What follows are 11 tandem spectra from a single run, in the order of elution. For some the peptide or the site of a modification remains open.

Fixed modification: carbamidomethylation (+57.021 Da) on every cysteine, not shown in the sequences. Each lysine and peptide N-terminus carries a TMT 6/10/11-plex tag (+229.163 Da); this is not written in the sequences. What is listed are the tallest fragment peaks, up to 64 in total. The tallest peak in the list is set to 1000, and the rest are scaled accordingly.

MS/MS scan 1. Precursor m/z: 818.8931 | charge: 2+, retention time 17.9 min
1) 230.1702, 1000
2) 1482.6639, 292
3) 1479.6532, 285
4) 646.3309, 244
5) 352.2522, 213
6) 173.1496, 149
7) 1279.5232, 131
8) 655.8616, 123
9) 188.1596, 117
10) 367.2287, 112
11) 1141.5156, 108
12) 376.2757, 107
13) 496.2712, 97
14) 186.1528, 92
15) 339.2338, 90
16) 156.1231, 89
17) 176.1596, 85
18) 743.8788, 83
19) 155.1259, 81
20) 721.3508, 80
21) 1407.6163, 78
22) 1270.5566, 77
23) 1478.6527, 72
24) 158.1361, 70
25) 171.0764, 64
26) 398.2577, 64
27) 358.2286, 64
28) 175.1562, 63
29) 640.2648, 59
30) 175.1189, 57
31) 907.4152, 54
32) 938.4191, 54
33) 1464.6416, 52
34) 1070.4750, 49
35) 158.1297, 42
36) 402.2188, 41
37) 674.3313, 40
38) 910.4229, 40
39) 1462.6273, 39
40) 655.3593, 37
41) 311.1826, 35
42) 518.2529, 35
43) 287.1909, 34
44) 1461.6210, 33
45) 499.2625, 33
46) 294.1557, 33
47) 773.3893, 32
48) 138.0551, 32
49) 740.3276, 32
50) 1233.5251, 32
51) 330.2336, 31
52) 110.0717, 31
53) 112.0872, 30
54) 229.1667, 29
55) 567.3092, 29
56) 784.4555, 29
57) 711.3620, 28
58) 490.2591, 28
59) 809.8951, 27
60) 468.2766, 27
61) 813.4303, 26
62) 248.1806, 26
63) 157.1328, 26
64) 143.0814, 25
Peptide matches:
1. HEAYGECYK, carrying a sodium ion in place of a proton (+21.982 Da) at an undetermined site (0.90)
Fragment matches:
- 110.0717: imm. H
- 230.1702: cleaved tag
- 339.2338: a1
- 367.2287: b1
- 376.2757: y1
- 468.2766: a2
- 496.2712: b2
- 567.3092: b3
- 809.8951: precursor-H2O(2+)
- 907.4152: y5
- 910.4229: a6
- 938.4191: b6
- 1070.4750: y6
- 1141.5156: y7
- 1270.5566: y8

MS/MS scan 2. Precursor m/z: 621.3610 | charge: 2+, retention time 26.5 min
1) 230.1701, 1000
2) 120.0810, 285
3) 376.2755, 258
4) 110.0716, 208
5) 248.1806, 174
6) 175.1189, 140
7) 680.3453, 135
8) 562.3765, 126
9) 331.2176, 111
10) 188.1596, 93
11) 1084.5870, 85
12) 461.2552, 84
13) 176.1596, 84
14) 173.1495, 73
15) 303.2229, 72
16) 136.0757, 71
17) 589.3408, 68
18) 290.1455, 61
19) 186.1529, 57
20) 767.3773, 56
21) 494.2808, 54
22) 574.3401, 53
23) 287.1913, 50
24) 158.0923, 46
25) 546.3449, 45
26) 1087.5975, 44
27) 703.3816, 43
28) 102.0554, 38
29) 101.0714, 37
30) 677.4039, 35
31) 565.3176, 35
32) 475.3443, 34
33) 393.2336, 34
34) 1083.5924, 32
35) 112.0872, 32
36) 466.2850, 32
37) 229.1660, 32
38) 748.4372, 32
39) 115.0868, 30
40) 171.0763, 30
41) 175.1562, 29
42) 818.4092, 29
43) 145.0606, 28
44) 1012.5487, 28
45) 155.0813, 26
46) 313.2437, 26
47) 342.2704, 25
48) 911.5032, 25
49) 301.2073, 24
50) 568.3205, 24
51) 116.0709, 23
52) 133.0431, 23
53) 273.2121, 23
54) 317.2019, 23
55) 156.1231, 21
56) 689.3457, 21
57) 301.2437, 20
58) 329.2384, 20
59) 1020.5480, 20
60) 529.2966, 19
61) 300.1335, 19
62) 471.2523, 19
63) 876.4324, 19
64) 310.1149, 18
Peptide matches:
1. AEIDSVK and a sodium ion in place of a proton (+21.982 Da), position not fixed by the fragments (0.90)
Fragment matches:
- 230.1701: cleaved tag
- 273.2121: a1
- 301.2073: b1
- 376.2755: y1
- 475.3443: y2
- 562.3765: y3
- 565.3176: b3
- 677.4039: y4
- 680.3453: b4
- 767.3773: b5

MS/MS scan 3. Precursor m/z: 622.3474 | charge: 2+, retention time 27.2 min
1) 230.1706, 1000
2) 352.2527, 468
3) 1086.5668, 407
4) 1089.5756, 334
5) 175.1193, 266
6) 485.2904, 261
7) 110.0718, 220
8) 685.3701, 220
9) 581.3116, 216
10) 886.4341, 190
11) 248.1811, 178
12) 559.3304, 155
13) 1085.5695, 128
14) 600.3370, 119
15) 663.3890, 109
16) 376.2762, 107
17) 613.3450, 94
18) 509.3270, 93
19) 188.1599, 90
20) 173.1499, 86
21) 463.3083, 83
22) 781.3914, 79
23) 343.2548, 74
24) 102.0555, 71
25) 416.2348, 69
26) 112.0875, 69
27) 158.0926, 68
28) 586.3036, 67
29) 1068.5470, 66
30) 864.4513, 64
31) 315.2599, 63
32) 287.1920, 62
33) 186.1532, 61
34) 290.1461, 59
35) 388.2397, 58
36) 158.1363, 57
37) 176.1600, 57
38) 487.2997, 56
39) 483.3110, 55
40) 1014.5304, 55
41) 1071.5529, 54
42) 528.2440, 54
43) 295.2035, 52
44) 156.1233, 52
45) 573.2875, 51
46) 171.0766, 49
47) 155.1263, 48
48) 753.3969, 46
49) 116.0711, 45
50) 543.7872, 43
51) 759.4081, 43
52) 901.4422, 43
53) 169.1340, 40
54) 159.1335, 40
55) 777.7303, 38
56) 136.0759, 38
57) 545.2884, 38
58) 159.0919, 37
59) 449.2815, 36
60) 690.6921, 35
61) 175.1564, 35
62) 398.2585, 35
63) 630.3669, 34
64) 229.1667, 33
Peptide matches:
1. LTDAESK with a sodium ion in place of a proton (+21.982 Da) (unlocalised) (0.40)
2. none of these (0.60)
Fragment matches:
- 230.1706: cleaved tag
- 315.2599: a1
- 343.2548: b1
- 376.2762: y1
- 463.3083: y2
- 559.3304: b3
- 613.3450: precursor-H2O(2+)
- 630.3669: b4
- 685.3701: y4
- 753.3969: a5
- 781.3914: b5
- 901.4422: y6

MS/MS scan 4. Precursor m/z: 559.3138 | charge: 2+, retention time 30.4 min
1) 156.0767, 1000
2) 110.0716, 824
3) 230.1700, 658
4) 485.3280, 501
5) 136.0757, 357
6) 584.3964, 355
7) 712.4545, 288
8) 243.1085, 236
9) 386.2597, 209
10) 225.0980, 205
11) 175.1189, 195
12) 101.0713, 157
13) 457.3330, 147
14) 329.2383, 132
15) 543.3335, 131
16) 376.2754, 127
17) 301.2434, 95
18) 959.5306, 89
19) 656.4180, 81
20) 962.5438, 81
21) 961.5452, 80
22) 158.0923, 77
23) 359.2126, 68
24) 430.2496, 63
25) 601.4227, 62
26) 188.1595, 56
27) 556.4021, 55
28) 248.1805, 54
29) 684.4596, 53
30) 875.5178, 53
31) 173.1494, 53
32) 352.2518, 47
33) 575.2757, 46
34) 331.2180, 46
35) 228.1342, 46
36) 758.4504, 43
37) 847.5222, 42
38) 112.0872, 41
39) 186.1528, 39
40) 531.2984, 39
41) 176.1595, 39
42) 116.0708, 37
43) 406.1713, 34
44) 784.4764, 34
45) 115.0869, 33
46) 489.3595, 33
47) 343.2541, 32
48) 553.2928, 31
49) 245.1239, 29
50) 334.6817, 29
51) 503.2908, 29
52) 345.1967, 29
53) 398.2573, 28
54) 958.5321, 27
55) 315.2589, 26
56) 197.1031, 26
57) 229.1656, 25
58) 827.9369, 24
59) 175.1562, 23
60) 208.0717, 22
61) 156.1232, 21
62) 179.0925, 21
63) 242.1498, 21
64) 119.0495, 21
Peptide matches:
1. VGVVQYSH (0.99)
Fragment matches:
- 101.0713: imm. Q
- 110.0716: imm. H
- 136.0757: imm. Y
- 156.0767: y1
- 225.0980: y2-H2O
- 228.1342: int VQ
- 230.1700: cleaved tag
- 243.1085: y2
- 301.2434: a1
- 329.2383: b1
- 386.2597: b2
- 406.1713: y3
- 457.3330: a3
- 485.3280: b3
- 556.4021: a4
- 584.3964: b4
- 684.4596: a5
- 712.4545: b5
- 847.5222: a6
- 875.5178: b6
- 962.5438: b7

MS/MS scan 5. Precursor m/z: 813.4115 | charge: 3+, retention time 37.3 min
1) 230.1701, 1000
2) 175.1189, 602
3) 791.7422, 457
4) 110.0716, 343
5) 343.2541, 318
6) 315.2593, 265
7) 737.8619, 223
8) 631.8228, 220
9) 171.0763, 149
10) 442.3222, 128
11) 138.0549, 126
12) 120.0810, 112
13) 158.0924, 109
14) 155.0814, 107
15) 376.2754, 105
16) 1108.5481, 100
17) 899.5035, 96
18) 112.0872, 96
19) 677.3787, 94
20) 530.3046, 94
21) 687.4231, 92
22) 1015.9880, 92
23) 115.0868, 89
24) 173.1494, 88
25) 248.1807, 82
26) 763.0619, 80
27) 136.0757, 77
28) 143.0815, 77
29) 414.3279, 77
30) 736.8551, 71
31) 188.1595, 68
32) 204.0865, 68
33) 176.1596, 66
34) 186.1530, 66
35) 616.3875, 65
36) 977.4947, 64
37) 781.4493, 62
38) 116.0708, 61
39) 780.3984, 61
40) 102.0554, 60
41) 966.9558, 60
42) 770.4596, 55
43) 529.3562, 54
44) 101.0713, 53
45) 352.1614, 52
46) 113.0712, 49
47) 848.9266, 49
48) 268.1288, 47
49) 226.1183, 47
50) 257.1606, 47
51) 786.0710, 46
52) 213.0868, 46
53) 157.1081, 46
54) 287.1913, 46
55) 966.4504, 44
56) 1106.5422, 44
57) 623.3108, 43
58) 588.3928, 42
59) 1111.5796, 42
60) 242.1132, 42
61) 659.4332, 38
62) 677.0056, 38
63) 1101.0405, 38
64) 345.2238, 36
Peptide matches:
1. IVSSAM[+15.9949]EPDREYHFGQAVR as its M+1 isotope (0.99)
Fragment matches:
- 101.0713: imm. Q
- 102.0554: imm. E
- 110.0716: imm. H
- 112.0872: imm. R-NH3
- 120.0810: imm. F
- 136.0757: imm. Y
- 157.1081: y1-H2O
- 158.0924: y1-NH3
- 175.1189: y1
- 213.0868: int PD
- 230.1701: cleaved tag
- 257.1606: y2-NH3
- 315.2593: a1
- 343.2541: b1
- 345.2238: y3
- 414.3279: a2
- 442.3222: b2
- 529.3562: b3
- 530.3046: y5
- 588.3928: a4
- 616.3875: b4
- 623.3108: y10-NH3(2+)
- 631.8228: y10(2+)
- 659.4332: a5
- 677.3787: y6
- 687.4231: b5
- 737.8619: y12(2+)
- 770.4596: b6-CH4SO
- 791.7422: precursor-CH4SO(3+)
- 899.5035: b7-CH4SO
- 977.4947: y8
- 1106.5422: y9
- 1111.5796: b9-CH4SO

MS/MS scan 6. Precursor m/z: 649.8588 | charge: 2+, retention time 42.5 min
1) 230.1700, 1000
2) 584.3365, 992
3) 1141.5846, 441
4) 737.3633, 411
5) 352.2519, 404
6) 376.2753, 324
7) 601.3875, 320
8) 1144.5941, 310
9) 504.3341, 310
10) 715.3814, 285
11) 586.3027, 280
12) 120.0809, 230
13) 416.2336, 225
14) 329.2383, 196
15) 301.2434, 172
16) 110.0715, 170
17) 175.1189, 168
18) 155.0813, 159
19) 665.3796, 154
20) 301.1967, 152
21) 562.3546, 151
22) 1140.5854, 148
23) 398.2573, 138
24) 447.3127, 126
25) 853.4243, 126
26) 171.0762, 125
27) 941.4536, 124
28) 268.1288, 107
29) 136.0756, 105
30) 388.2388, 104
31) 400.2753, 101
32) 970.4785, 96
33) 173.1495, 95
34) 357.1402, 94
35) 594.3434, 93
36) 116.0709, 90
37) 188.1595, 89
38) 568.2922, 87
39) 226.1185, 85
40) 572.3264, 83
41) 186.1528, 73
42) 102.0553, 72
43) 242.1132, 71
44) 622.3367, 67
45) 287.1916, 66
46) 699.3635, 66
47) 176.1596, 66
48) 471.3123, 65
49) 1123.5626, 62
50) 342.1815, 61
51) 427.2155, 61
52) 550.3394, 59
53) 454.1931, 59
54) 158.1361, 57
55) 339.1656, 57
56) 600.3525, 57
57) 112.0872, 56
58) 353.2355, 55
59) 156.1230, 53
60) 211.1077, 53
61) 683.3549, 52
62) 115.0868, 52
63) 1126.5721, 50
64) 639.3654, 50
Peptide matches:
1. VAAEDWK, carrying a sodium ion in place of a proton (+21.982 Da) at an undetermined site (0.90)
Fragment matches:
- 102.0553: imm. E
- 230.1700: cleaved tag
- 301.2434: a1
- 329.2383: b1
- 376.2753: y1
- 400.2753: b2
- 471.3123: b3
- 562.3546: y2
- 600.3525: b4
- 699.3635: y3
- 737.3633: b5
- 970.4785: y6

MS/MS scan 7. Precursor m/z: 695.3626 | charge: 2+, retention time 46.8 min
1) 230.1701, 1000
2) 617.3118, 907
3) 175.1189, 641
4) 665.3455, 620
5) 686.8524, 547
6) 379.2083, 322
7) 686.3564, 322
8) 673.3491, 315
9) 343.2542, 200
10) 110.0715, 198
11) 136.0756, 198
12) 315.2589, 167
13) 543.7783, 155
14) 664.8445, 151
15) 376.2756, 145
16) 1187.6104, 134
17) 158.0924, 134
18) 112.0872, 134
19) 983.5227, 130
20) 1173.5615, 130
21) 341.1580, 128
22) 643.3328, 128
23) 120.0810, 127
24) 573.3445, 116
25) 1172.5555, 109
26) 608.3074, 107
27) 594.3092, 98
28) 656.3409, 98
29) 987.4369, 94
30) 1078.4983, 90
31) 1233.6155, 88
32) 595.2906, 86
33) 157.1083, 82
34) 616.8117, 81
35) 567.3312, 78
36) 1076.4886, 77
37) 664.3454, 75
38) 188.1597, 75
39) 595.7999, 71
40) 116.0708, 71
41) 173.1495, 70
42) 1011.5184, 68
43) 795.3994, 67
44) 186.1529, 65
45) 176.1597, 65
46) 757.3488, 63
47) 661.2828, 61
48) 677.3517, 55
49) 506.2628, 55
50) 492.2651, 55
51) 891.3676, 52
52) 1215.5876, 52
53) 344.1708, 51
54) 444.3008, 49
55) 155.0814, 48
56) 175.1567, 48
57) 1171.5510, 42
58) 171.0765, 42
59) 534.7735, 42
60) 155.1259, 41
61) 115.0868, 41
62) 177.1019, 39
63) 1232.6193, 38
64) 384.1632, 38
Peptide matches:
1. ITEVTSEGFR, carrying a sodium ion in place of a proton (+21.982 Da) at an undetermined site (0.90)
Fragment matches:
- 112.0872: imm. R-NH3
- 120.0810: imm. F
- 157.1083: y1-H2O
- 158.0924: y1-NH3
- 175.1189: y1
- 230.1701: cleaved tag
- 315.2589: a1
- 343.2542: b1
- 379.2083: y3
- 444.3008: b2
- 567.3312: a3
- 686.3564: precursor-H2O(2+)
- 686.8524: precursor-NH3(2+)
- 795.3994: y7
- 983.5227: a7
- 1011.5184: b7

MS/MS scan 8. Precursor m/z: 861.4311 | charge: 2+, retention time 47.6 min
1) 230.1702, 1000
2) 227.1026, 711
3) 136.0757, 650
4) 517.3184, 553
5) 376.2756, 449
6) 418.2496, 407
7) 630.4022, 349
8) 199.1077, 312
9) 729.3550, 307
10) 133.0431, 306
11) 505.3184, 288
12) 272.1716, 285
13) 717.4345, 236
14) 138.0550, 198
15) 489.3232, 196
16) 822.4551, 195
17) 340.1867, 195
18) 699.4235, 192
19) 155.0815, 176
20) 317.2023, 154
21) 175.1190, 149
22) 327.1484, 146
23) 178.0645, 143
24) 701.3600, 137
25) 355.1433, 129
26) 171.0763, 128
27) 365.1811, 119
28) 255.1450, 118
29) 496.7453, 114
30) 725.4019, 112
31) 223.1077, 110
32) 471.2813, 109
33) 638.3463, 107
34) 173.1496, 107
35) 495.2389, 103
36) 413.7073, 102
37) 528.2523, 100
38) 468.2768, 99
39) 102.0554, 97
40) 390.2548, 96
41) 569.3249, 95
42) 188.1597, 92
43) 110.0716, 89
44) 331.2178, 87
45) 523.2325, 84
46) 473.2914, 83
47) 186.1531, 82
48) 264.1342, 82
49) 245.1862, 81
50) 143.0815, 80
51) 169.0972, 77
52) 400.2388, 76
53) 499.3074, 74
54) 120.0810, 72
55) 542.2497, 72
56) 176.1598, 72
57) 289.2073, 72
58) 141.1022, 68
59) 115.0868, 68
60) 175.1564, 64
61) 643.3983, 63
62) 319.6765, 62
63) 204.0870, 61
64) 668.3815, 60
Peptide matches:
1. THTCPPCPAPELL (0.75)
2. none of these (0.25)
Fragment matches:
- 102.0554: imm. E
- 110.0716: imm. H
- 133.0431: imm. C(cam)
- 230.1702: cleaved tag
- 245.1862: y2
- 331.2178: b1
- 468.2768: b2
- 471.2813: y4
- 542.2497: b7(2+)
- 569.3249: b3
- 701.3600: a4
- 729.3550: b4

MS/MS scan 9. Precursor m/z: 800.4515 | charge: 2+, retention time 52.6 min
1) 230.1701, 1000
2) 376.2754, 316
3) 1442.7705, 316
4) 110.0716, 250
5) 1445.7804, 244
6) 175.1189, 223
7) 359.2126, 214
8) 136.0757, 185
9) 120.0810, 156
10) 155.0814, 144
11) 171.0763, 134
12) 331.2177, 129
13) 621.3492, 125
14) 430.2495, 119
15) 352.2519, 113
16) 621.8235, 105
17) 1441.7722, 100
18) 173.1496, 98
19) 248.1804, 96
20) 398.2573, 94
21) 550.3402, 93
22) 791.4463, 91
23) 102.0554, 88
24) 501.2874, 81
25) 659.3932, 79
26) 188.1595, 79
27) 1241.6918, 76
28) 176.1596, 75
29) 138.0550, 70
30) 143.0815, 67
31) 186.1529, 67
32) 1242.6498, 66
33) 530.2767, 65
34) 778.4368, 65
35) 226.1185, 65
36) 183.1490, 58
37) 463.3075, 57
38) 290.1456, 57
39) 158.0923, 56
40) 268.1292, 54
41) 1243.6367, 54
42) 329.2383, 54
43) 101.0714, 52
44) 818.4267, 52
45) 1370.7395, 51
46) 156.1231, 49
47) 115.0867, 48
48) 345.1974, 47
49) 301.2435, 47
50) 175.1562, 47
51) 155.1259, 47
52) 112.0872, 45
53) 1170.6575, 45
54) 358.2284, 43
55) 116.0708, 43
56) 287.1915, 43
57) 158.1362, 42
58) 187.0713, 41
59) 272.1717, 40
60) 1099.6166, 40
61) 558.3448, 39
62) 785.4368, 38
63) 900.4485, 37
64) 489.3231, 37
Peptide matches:
1. EAALSTALSEK with a sodium ion in place of a proton (+21.982 Da); the site is not settled (0.40)
2. none of these (0.60)
Fragment matches:
- 102.0554: imm. E
- 230.1701: cleaved tag
- 331.2177: a1
- 359.2126: b1
- 376.2754: y1
- 430.2495: b2
- 501.2874: b3
- 621.3492: y10(2+)
- 791.4463: precursor-H2O(2+)
- 1099.6166: y8
- 1170.6575: y9
- 1241.6918: y10

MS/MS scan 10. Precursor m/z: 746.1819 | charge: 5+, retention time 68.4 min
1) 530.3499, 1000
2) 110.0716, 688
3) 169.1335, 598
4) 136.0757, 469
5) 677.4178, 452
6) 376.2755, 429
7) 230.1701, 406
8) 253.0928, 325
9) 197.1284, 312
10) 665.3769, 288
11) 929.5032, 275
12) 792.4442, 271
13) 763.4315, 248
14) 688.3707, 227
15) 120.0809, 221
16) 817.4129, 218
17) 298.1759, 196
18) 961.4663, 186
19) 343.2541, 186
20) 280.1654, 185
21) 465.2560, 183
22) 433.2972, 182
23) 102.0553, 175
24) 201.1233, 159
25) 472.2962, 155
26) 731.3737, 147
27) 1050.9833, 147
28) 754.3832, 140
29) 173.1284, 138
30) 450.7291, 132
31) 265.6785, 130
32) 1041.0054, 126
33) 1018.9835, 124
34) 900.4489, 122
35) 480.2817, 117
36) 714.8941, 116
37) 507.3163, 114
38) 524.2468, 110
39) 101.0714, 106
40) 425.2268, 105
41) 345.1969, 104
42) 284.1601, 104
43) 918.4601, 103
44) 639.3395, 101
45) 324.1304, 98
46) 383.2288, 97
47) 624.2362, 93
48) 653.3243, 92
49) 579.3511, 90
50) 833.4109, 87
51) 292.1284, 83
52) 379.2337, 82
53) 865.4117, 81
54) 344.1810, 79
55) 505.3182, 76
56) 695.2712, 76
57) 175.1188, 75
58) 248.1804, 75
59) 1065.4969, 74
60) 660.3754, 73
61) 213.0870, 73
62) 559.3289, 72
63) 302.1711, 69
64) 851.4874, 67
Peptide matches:
1. LESEETM[+15.9949]VLEAHDAQGDVPVTVTVHDFPGK as its M+2 isotope (0.98)
Fragment matches:
- 101.0714: imm. Q
- 102.0553: imm. E
- 110.0716: imm. H
- 120.0809: imm. F
- 169.1335: int VP-CO
- 173.1284: int VT-CO
- 197.1284: int VP
- 201.1233: int VT
- 230.1701: cleaved tag
- 253.0928: int HD
- 265.6785: y3(2+)
- 280.1654: int PVT-H2O
- 284.1601: int TVT-H2O
- 298.1759: int PVT
- 302.1711: int TVT
- 324.1304: int AHD
- 343.2541: b1
- 376.2755: y1
- 433.2972: y2
- 465.2560: y6(2+)
- 472.2962: b2
- 530.3499: y3
- 559.3289: b3
- 660.3754: a4
- 665.3769: y10(2+)
- 677.4178: y4
- 688.3707: b4
- 763.4315: y12(2+)
- 792.4442: y5
- 817.4129: b5
- 865.4117: b13(2+)
- 900.4489: b6-H2O
- 918.4601: b6
- 929.5032: y6
- 1050.9833: b17(2+)
- 1065.4969: b7

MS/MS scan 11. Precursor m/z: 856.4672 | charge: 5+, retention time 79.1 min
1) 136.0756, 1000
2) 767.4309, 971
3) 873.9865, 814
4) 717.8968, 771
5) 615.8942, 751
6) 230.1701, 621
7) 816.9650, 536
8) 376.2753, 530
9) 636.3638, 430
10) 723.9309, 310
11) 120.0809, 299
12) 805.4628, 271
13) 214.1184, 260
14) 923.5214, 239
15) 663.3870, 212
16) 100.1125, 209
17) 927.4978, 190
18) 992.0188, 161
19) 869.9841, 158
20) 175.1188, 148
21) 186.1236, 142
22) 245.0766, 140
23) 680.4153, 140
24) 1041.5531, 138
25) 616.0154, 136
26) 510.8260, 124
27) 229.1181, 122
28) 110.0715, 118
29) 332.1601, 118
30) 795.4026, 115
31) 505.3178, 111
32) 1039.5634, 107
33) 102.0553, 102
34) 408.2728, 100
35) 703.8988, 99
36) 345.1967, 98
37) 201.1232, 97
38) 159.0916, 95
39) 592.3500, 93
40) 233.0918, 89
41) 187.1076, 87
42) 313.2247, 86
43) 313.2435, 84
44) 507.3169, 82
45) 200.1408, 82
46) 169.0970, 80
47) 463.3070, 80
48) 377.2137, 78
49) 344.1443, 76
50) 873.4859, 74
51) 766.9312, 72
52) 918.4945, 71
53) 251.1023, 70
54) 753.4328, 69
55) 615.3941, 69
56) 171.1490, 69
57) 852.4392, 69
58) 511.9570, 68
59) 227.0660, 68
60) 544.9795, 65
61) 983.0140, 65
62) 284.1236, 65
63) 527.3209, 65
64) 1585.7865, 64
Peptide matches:
1. DLKPETEYVVNVYSVVEDEYSEPLKGTEK as its M+2 isotope (0.99)
Fragment matches:
- 102.0553: imm. E
- 136.0756: imm. Y
- 169.0970: int SV-H2O
- 186.1236: int VN-CO
- 187.1076: int SV
- 201.1232: int VE-CO
- 214.1184: int VN
- 227.0660: int ED-H2O
- 229.1181: int VE
- 230.1701: cleaved tag
- 233.0918: int YS-H2O
- 245.0766: int ED
- 251.1023: int YS
- 344.1443: int VED
- 345.1967: b1
- 376.2753: y1
- 408.2728: b3(2+)
- 505.3178: y2
- 510.8260: y5(2+)
- 615.8942: y7(2+)
- 636.3638: b7(2+)
- 663.3870: y4
- 680.4153: y8(2+)
- 717.8968: b8(2+)
- 723.9309: y9(2+)
- 767.4309: b9(2+)
- 805.4628: y10(2+)
- 816.9650: b10(2+)
- 869.9841: y11(2+)
- 873.9865: b11(2+)
- 918.4945: y12-H2O(2+)
- 923.5214: b12(2+)
- 927.4978: y12(2+)
- 983.0140: y13-H2O(2+)
- 992.0188: y13(2+)
- 1039.5634: b14-H2O(2+)
- 1041.5531: y14(2+)

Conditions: The analysed material came from Homo sapiens. Enzyme: trypsin. Fragment spectra were generated by HCD and measured on Q Exactive.